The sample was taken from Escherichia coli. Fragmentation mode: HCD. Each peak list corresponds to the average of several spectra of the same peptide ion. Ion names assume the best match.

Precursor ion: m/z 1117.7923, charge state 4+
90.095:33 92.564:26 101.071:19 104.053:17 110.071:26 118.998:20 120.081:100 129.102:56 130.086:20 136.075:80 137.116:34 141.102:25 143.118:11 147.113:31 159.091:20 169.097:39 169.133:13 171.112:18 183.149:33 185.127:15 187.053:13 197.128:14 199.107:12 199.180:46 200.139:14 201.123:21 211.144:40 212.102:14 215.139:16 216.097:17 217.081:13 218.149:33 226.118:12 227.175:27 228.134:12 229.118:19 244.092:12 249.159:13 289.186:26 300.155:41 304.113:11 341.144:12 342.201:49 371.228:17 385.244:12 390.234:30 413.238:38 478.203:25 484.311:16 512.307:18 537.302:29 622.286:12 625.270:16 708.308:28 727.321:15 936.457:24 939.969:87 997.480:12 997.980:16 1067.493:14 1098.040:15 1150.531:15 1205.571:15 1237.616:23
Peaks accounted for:
104.053: immonium M
110.071: immonium H
120.081: immonium F
129.102: y1-18
130.086: y1-17
136.075: immonium Y
141.102: int(PA-28)
143.118: int(AV-28)
147.113: y1
169.097: int(PA)
169.133: int(VP-28)
171.112: int(AV)
183.149: int(PL-28)
197.128: int(VP)
199.107: int(TP)
199.180: a2
200.139: y2-18
201.123: y2-17
211.144: int(PL)
212.102: int(PN)
215.139: int(LT)
216.097: int(NE-28)
217.081: int(TD)
218.149: y2
226.118: int(PAG)
227.175: b2
229.118: int(LD)
244.092: int(NE)
289.186: y3
300.155: int(LDA)
304.113: int(TDS)
341.144: int(PNE)
342.201: b3
385.244: a4
390.234: y4
413.238: b4
478.203: int(PAGHD)
484.311: a5
512.307: b5
537.302: y5
625.270: int(PAGHDF)
939.969: y17^2
997.480: y18^2
997.980: y18^2 iso1
1205.571: y22^2
1237.616: b12
Best match: ILDAVPAGHDFTPLMTCYLTDSLDPNELERGFNEGVFTAAK (90%)
Mods: none | Monoisotopic mass: 4467.1403 Da | Backbone bonds with an ion: 13 of 40 | From protein: Dihydroorotase (pyrC, P05020) | Protein positions: 63-103 | Taxon: Escherichia coli